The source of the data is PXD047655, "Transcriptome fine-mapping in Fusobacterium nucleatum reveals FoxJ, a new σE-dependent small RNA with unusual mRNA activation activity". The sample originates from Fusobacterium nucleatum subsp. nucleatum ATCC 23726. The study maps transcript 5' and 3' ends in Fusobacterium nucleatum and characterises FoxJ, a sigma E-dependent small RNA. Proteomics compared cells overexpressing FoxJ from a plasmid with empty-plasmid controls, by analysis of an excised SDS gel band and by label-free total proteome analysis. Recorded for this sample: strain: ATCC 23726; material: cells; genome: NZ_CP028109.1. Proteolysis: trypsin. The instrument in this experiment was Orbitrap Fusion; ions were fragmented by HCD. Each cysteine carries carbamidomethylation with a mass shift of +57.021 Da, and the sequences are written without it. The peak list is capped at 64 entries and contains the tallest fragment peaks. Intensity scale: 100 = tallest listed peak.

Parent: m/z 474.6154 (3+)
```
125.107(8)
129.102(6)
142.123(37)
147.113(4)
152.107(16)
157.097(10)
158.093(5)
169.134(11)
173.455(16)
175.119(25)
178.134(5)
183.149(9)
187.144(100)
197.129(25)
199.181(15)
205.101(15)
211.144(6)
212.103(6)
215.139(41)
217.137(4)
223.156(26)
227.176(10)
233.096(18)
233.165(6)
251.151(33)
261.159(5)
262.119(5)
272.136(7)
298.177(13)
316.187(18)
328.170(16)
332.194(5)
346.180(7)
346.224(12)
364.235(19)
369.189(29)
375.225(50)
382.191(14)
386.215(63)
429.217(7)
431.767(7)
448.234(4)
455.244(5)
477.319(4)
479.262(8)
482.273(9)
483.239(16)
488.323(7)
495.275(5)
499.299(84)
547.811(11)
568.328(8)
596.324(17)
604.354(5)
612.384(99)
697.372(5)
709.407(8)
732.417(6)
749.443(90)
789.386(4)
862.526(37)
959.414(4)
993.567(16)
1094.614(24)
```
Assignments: 175.119 y_1 +R, 386.215 y_3 +PN, 499.299 y_4 +L, 612.384 y_5 +I, 749.443 y_6 +H, 375.225 y_6^2, 862.526 y_7 +L, 431.767 y_7^2, 993.567 y_8 +M, 1094.614 y_9 +T, 547.811 y_9^2, 604.354 y_10^2 +I, 215.139 b_2 +LT, 158.093 y_1-NH3, 272.136 y_2-NH3, 369.189 y_3-NH3, 482.273 y_4-NH3, 732.417 y_6-NH3, 197.129 b_2-H2O, 187.144 a_2, 183.149 internal LP-CO, 199.181 internal IL-CO, 205.101 internal TM-CO, 211.144 internal LP, 212.103 internal PN, 223.156 internal LH-CO, 227.176 internal IL, 233.096 internal TM, 251.151 internal LH, 298.177 internal TIT-H2O, 316.187 internal TIT, 328.170 internal ITM-H2O, 346.180 internal ITM, 364.235 internal LHI, 382.191 internal MLH, 477.319 internal LHIL, 483.239 internal TMLH, 495.275 internal MLHI
Possible sequences: {"LTITMLHILPNR": "very high"}
Explained intensity: 81%
Taxon: Fusobacterium nucleatum
Order not shown by the fragments: L1-T2, P10-N11